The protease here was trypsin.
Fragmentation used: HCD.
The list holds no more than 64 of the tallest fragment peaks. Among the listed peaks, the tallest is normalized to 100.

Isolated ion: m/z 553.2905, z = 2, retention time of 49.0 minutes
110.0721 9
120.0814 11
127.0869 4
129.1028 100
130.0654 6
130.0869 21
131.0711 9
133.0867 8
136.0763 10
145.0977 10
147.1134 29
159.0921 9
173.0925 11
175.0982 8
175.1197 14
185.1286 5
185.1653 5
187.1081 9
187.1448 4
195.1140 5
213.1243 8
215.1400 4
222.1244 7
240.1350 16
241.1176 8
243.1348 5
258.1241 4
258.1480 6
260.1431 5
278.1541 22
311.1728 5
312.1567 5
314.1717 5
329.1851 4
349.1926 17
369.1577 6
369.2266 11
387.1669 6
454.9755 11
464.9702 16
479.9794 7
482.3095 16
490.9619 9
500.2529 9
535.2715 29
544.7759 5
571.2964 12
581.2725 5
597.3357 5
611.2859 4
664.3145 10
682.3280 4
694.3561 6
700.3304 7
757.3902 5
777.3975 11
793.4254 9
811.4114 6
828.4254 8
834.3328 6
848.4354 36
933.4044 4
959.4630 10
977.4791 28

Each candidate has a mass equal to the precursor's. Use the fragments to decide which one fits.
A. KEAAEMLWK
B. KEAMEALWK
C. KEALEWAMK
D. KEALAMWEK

C
The number of matched b and y ions is 7 for A, 7 for B, 13 for C and 8 for D.

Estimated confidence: 0.99
Peak identities:
m/z 129.1028: y1-H2O
m/z 130.0869: y1-NH3
m/z 147.1134: y1
m/z 159.0921: imm W
m/z 185.1286: int AL
m/z 213.1243: b4-NH3^2
m/z 215.1400: int LE-CO
m/z 240.1350: b2-H2O
m/z 241.1176: b2-NH3
m/z 243.1348: int LE
m/z 258.1241: int WA
m/z 258.1480: b2
m/z 260.1431: y2-H2O
m/z 278.1541: y2
m/z 311.1728: b3-H2O
m/z 312.1567: b3-NH3
m/z 314.1717: int EAL
m/z 329.1851: b3
m/z 349.1926: y3
m/z 369.1577: int EWA-H2O
m/z 387.1669: int EWA
m/z 500.2529: int ALEW
m/z 535.2715: y4
m/z 544.7759: prec-NH3^2
m/z 664.3145: y5
m/z 757.3902: b6
m/z 777.3975: y6
m/z 828.4254: b7
m/z 848.4354: y7
m/z 959.4630: b8
m/z 977.4791: y8